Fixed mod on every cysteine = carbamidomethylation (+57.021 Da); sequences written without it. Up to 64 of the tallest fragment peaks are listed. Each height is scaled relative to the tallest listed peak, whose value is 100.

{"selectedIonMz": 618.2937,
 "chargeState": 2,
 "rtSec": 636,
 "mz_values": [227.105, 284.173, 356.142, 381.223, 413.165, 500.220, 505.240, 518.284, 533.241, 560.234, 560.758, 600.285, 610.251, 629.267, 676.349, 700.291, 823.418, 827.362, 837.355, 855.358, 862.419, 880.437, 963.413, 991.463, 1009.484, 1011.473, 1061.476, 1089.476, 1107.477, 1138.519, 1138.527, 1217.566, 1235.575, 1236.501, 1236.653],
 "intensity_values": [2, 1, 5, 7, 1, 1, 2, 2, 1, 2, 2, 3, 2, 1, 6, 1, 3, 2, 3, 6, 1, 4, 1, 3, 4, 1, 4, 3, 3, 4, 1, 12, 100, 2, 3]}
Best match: PEEGFGTHPHK
ID confidence: 0.99
PTMs: none
Calculated mass: 1234.5731 Da
Matched intensity: 83%
Backbone bonds with an ion: 9 of 10
Organism: Akkermansia muciniphila
Precursor neutral mass: 1234.573 Da
Cleavage: one end was not made by the enzyme
Assigned peaks:
1235.575	precursor
381.223	y3
676.349	y6
855.358	b8
356.142	b3
880.437	y8
1009.484	y9
1061.476	a10
1089.476	b10
823.418	y7
837.355	b8-H2O
991.463	y9-H2O
518.284	y4
827.362	a8
560.234	b5
227.105	b2
560.758	y10-H2O^2
505.240	y9^2
862.419	y8-H2O
413.165	b4
1138.527	y10
284.173	y2
700.291	b7-H2O

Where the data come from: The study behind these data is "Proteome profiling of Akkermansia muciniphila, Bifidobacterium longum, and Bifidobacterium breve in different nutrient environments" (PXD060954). Sample source (organism): Akkermansia muciniphila ATCC BAA-835. Sample details: strain: ATCC BAA-835; treatment: monoculture; medium: BHI base medium; material: cell pellet; time: 24 h. Enzymatic digestion was performed using trypsin. Instrument: timsTOF Pro.